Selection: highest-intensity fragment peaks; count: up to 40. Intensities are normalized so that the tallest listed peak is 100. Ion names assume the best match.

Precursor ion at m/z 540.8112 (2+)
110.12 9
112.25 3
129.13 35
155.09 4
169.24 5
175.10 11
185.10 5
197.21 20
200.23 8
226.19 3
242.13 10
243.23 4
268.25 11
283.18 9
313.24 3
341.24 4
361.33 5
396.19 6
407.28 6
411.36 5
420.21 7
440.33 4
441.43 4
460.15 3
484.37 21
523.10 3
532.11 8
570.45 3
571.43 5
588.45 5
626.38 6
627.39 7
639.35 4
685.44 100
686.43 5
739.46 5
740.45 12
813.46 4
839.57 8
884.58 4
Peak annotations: 175.10 -> y1, 361.33 -> y3, 460.15 -> y4, 588.45 -> y5, 685.44 -> y6, 813.46 -> y7, 407.28 -> y7++, 884.58 -> y8, 197.21 -> b2, 268.25 -> b3, 396.19 -> b4, 570.45 -> y5-H2O, 571.43 -> y5-NH3, 112.25 -> a1, 169.24 -> a2, 686.43 -> y6 isotope
Proposed sequence: (+26.02)-IGAKPQVGER
ID confidence: fair, 65%
Other possibilities: other (speculative, 35%)

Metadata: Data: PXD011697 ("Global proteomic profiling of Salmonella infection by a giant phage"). The sample comes from Salmonella phage SPN3US. Experimental condition: material: cells; medium: M9CA medium with glucose. Digestion protease: trypsin. The measurements were made on Orbitrap Fusion Lumos. Fragment m/z values are accurate only to about 0.5.